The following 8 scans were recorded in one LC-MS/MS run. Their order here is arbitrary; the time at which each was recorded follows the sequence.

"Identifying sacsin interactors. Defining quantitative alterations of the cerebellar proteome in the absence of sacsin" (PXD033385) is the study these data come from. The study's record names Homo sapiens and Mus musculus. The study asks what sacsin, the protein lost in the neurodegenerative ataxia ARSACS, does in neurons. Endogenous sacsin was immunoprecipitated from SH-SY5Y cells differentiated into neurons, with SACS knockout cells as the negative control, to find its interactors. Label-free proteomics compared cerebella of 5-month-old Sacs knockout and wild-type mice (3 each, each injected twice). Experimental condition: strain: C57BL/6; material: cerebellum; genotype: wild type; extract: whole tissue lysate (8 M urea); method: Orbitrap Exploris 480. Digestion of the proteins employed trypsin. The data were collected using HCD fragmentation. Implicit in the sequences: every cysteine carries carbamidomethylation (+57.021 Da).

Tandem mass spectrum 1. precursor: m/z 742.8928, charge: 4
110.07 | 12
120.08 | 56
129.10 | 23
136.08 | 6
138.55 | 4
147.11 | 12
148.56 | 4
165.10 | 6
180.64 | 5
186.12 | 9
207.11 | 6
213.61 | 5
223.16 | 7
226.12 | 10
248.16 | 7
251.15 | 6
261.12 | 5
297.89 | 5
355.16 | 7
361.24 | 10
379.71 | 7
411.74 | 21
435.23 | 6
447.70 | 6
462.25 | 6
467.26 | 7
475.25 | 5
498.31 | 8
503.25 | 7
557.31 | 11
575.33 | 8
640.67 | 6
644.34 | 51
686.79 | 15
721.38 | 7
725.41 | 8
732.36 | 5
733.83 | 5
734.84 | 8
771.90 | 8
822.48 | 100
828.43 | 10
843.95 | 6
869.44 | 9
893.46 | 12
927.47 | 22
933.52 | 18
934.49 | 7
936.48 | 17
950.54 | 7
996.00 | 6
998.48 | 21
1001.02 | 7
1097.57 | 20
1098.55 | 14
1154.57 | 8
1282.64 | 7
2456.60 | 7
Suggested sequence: ERLSASPQEVGKPYLESFQPNLHITK
Assignment confidence: confident
Peaks accounted for:
110.07 H immonium
120.08 F immonium
129.10 y1-18
136.08 Y immonium
147.11 y1
186.12 internal-GK
226.12 internal-PQ
248.16 y2
251.15 internal-LH
355.16 internal-PQE
361.24 y3
411.74 y7(2+)
435.23 b8(2+)
462.25 internal-PNLH
467.26 y8-17(2+)
498.31 y4
503.25 internal-PYLE
557.31 b5
575.33 internal-PNLHI
644.34 b6
771.90 b14(2+)
822.48 y7
828.43 b15(2+)
843.95 y14(2+)
869.44 b8
927.47 b17-18(2+)
933.52 y8-17
936.48 b17(2+)
950.54 y8
998.48 b9
1001.02 b18-18(2+)
1097.57 b10
1154.57 b11
Recorded at 50.7 min

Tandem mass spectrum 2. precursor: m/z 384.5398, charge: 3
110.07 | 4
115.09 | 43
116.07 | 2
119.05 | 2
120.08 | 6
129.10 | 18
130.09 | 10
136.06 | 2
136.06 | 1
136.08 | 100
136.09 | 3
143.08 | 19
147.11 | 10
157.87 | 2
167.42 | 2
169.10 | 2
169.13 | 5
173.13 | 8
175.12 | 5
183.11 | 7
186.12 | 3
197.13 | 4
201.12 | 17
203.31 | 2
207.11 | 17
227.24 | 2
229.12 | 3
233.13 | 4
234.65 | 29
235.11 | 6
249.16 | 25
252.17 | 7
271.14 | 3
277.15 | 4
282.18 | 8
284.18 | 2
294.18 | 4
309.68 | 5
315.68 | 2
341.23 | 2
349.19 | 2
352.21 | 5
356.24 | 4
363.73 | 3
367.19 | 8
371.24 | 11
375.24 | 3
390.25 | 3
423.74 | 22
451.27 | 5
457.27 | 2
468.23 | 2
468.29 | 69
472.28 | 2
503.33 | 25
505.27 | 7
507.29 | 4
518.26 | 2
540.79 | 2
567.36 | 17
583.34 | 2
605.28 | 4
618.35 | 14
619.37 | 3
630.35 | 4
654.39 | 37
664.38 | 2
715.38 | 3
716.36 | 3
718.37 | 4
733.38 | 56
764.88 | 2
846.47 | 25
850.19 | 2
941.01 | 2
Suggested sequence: AAYLDDLRSK
Assignment confidence: confident
Peaks accounted for:
115.09 a2
129.10 y1-18
130.09 y1-17
136.08 Y immonium
143.08 b2
147.11 y1
201.12 internal-LD-28
207.11 internal-AY-28
229.12 internal-LD
235.11 internal-AY
249.16 internal-YL-28
252.17 y4(2+)
277.15 internal-YL
309.68 y5(2+)
367.19 y6(2+)
390.25 y3
423.74 y7(2+)
503.33 y4
505.27 y8(2+)
540.79 y9(2+)
618.35 y5
715.38 y6-18
716.36 y6-17
733.38 y6
846.47 y7
Recorded at 28.9 min

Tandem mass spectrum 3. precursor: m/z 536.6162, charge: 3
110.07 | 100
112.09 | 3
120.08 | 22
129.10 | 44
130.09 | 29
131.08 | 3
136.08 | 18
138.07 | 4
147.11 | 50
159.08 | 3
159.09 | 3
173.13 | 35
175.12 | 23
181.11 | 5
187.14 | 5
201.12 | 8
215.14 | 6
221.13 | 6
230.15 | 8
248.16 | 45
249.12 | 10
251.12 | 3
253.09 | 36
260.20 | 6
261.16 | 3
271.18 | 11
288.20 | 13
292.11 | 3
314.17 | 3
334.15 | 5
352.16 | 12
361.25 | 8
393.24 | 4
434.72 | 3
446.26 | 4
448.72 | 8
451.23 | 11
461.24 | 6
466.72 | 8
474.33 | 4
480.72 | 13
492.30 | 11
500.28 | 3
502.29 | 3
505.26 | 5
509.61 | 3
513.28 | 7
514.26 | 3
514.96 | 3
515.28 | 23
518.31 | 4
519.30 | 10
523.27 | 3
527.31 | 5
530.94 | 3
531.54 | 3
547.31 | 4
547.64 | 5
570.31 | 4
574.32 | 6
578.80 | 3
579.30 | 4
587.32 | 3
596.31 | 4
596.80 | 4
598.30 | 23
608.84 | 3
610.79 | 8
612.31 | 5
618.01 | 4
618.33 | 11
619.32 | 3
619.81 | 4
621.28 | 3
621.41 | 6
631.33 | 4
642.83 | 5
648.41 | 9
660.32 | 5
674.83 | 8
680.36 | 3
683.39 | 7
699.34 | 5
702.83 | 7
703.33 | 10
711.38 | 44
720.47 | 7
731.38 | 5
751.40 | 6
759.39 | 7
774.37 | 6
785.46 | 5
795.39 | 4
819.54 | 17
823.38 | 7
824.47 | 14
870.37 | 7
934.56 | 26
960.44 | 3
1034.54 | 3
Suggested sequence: RLENM(ox)YHLFQLK
Assignment confidence: confident
Peaks accounted for:
110.07 H immonium
112.09 R-17 immonium
120.08 F immonium
129.10 y1-18
130.09 y1-17
136.08 Y immonium
147.11 y1
260.20 y2
393.24 y6(2+)
480.72 b7(2+)
513.28 b4
515.28 parent-64(3+)
518.31 y4-17
530.94 parent-17(3+)
596.31 b5-64
596.80 y9-17(2+)
610.79 b9(2+)
648.41 y5
660.32 b5
674.83 b10(2+)
731.38 b11(2+)
785.46 y6
823.38 b6
960.44 b7
Another precursor seems to contribute: HDVVFLITK (2+), giving y2 248.16, b2 253.09, b3 352.16, y3 361.25, b4 451.23, y4 474.33, b5 598.30, b6 711.38, y6 720.47, y7 819.54, b7 824.47, y8 934.56
Recorded at 41.0 min

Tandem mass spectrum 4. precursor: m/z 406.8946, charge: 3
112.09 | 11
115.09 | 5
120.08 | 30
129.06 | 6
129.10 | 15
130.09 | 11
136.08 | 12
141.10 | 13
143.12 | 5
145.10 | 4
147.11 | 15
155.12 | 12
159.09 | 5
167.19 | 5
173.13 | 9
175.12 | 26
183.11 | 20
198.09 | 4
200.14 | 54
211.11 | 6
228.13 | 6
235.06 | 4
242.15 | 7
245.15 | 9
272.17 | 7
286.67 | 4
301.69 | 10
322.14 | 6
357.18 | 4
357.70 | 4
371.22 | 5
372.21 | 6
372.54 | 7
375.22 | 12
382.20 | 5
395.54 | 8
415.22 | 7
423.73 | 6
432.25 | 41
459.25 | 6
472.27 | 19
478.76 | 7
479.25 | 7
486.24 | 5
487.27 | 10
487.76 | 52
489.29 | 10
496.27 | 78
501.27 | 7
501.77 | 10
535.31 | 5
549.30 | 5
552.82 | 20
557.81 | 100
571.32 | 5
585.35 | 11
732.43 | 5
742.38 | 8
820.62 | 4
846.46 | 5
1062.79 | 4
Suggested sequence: NLQNFITGRR
Assignment confidence: confident
Peaks accounted for:
112.09 R-17 immonium
120.08 F immonium
175.12 y1
200.14 a2
211.11 b2-17
228.13 b2
242.15 internal-LQ
245.15 y4(2+)
301.69 y5(2+)
375.22 y6(2+)
423.73 y7-17(2+)
432.25 y7(2+)
487.27 y8-18(2+)
487.76 y8-17(2+)
489.29 y4
496.27 y8(2+)
552.82 y9(2+)
585.35 y5-17
846.46 y7-17
Recorded at 36.2 min

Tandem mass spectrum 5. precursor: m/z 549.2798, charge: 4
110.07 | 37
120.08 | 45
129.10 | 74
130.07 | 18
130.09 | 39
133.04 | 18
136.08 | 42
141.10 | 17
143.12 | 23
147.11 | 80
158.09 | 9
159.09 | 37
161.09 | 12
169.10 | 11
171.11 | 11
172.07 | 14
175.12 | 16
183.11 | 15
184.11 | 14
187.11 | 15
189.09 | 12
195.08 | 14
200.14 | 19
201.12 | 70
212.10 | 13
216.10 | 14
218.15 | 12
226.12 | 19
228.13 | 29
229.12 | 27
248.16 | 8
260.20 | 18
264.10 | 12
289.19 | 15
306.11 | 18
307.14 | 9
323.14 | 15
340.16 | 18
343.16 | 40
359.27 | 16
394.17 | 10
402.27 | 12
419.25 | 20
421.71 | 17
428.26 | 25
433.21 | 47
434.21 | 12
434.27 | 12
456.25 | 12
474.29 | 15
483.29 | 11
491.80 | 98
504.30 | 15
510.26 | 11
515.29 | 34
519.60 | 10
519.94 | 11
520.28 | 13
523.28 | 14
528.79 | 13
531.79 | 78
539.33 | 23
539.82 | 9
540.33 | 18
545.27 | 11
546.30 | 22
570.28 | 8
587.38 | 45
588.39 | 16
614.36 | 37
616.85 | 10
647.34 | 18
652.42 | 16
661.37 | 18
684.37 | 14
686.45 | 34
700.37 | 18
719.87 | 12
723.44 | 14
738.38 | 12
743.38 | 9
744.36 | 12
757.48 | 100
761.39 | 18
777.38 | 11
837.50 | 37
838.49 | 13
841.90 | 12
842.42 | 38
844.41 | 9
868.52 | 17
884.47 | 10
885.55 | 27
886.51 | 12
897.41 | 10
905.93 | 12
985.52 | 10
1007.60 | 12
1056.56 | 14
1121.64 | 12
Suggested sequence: GGIDINTCNQNGLNALHLAAK
Assignment confidence: confident
Peaks accounted for:
110.07 H immonium
129.10 y1-18
130.09 y1-17
133.04 C(cam) immonium
147.11 y1
200.14 a3
201.12 y2-17
218.15 y2
228.13 b3
289.19 y3
343.16 b4
402.27 y4
419.25 y8(2+)
456.25 b5
504.30 y10(2+)
539.33 y5
570.28 b6
616.85 y12-17(2+)
652.42 y6
723.44 y7
837.50 y8
1007.60 y10
1121.64 y11
Another precursor seems to contribute: NPQAVLDVLK (2+), giving b2 212.10, y2 260.20, b3 340.16, y3 359.27, y4 474.29, b5 510.26, y5 587.38, y6 686.45, b7 738.38, y7 757.48
Recorded at 50.3 min

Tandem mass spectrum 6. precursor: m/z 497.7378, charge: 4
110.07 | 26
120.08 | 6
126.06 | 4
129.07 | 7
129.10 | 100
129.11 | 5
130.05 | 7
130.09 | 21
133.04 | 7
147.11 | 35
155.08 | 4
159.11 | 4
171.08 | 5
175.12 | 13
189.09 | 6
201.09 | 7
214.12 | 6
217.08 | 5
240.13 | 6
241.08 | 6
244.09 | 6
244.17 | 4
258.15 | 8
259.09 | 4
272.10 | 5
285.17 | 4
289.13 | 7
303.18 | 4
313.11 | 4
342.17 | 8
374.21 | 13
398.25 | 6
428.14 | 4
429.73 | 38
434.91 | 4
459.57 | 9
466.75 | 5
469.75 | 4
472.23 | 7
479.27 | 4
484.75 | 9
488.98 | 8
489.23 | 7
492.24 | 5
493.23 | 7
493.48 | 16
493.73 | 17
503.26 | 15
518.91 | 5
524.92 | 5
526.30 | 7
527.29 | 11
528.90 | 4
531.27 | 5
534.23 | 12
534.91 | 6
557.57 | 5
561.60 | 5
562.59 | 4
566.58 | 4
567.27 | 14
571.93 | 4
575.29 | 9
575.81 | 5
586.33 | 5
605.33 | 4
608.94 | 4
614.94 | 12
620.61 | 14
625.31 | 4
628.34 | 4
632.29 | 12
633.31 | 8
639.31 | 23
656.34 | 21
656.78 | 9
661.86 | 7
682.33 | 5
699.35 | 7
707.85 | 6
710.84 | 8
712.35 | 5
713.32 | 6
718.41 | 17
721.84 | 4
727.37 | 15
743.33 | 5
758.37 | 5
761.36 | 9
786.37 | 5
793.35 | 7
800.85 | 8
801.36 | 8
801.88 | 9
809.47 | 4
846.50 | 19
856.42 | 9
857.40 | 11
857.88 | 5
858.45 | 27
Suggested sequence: KCPSTHSEELRDCIQK
Assignment confidence: confident
Peaks accounted for:
110.07 H immonium
129.10 y1-18
129.11 R immonium
130.09 y1-17
133.04 C(cam) immonium
147.11 y1
258.15 y2-17
272.10 b2-17
289.13 b2
466.75 y7(2+)
472.23 y11(3+)
493.23 parent-18(4+)
493.48 parent-17(4+)
493.73 parent-17(4+) isotope
531.27 y8(2+)
534.23 b13(3+)
567.27 y14(3+)
571.93 b14(3+)
620.61 y15(3+)
639.31 y10(2+)
707.85 y11(2+)
758.37 y12(2+)
800.85 b13(2+)
801.88 y13(2+)
857.40 b14(2+)
Recorded at 19.0 min

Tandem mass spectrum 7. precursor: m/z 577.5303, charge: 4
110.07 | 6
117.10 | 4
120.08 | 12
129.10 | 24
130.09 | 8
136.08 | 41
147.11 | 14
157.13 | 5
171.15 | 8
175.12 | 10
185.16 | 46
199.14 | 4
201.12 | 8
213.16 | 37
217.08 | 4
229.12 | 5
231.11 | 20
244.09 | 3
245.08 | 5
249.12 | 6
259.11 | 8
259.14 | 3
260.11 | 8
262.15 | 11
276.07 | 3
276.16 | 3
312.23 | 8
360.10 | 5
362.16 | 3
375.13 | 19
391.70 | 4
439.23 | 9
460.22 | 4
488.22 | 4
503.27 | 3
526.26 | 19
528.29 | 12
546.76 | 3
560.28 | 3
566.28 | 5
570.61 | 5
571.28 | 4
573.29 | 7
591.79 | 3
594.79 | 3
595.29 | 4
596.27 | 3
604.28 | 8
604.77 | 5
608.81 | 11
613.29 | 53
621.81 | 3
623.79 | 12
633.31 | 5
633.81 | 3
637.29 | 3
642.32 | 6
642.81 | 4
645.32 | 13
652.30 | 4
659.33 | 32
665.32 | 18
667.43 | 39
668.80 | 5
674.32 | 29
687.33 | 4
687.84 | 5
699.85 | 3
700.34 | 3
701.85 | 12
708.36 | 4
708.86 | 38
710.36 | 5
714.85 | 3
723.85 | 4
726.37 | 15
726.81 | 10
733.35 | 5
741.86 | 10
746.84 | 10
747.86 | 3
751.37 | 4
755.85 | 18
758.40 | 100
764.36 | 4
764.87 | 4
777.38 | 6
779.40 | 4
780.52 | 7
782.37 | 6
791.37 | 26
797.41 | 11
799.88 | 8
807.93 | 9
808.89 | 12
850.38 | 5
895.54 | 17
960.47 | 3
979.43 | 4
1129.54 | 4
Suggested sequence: KM(ox)NISRQEQDTYALSSYTR
Assignment confidence: confident
Peaks accounted for:
136.08 Y immonium
175.12 y1
259.11 b2-17
259.14 y2-17
276.16 y2
439.23 y3
503.27 b4
526.26 y4
566.28 b9(2+)
595.29 y5-18
596.27 y5-17
613.29 y5
623.79 b10(2+)
665.32 b11-18(2+)
674.32 b11(2+)
708.36 y6-18
726.37 y6
746.84 b12-18(2+)
755.85 b12(2+)
779.40 y7-18
782.37 b13-18(2+)
791.37 b13(2+)
797.41 y7
960.47 y8
Recorded at 28.4 min

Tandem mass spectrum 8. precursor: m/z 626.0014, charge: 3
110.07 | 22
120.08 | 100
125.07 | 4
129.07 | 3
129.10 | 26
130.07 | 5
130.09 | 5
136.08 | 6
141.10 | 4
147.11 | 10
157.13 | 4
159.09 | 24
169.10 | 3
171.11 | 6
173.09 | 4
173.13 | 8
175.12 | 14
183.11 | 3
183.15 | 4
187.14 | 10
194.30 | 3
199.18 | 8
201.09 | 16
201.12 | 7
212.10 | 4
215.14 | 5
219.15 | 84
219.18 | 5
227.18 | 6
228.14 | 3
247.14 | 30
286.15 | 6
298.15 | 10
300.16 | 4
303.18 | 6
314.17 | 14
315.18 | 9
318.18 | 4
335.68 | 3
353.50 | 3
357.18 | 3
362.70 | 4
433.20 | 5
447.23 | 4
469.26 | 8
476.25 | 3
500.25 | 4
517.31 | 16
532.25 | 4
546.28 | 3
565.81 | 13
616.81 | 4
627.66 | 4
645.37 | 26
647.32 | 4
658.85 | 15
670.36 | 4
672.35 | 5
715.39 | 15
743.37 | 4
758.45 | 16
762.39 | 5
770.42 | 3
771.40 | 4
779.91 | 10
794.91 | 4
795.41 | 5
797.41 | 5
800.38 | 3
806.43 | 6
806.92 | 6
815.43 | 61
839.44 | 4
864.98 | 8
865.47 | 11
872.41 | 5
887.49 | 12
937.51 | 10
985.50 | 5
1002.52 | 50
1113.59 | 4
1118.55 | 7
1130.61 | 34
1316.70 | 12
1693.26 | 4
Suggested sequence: FVAELWKDEIQTIQR
Assignment confidence: confident
Peaks accounted for:
120.08 F immonium
159.09 W immonium
171.11 internal-VA
173.09 internal-AE-28
175.12 y1
187.14 internal-TI-28
201.09 internal-AE
215.14 internal-TI
219.15 a2
247.14 b2
286.15 y2-17
303.18 y2
314.17 internal-AEL
315.18 internal-WK
318.18 b3
447.23 b4
500.25 internal-AELW
517.31 y4
565.81 y9(2+)
645.37 y5
658.85 y10(2+)
715.39 y11(2+)
758.45 y6
771.40 y12-17(2+)
779.91 y12(2+)
806.43 y13-18(2+)
806.92 y13-17(2+)
815.43 y13(2+)
864.98 y14(2+)
887.49 y7
985.50 y8-17
1002.52 y8
1113.59 y9-17
1118.55 b9
1130.61 y9
1316.70 y10
Recorded at 62.7 min